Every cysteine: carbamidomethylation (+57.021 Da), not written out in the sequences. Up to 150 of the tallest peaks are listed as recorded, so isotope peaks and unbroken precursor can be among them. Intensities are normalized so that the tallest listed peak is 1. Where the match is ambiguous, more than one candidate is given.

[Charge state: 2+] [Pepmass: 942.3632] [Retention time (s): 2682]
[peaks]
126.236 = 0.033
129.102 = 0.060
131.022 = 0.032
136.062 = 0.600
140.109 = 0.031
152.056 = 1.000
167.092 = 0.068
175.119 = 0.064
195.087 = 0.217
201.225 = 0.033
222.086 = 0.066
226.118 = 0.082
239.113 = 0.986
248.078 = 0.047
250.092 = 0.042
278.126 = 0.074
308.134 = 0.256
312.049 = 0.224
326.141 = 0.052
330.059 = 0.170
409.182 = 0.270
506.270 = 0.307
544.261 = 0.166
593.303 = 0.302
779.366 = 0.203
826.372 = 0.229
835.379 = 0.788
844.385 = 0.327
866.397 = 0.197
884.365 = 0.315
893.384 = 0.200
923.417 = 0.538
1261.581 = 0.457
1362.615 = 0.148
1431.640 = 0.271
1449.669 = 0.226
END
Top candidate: THSTSS(+79.97)S(+79.97)LGSGESPFSR
Match confidence: outside chance
Could also be: THSTS(+79.97)S(+79.97)SLGSGESPFSR (outside chance); THST(+79.97)SS(+79.97)SLGSGESPFSR (outside chance); THSTS(+79.97)SS(+79.97)LGSGESPFSR (outside chance)
The peaks do not settle the modification site.
Annotation, assuming the first: {"175.119": "y1 +R", "506.270": "y4 +PFS", "593.303": "y5 +S", "779.366": "y7 +GE", "866.397": "y8 +S", "923.417": "y9 +G", "239.113": "b2 +TH", "308.134": "b3-H2O", "409.182": "b4-H2O"}

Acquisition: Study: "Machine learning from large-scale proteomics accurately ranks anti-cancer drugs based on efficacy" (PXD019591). The analysed material came from Homo sapiens. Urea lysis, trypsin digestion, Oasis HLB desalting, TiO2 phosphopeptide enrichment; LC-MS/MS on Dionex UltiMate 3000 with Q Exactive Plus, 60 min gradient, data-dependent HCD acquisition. Recorded for this sample: material: cancer cell line. For digestion, trypsin was used. The instrument in this experiment was Q Exactive Plus.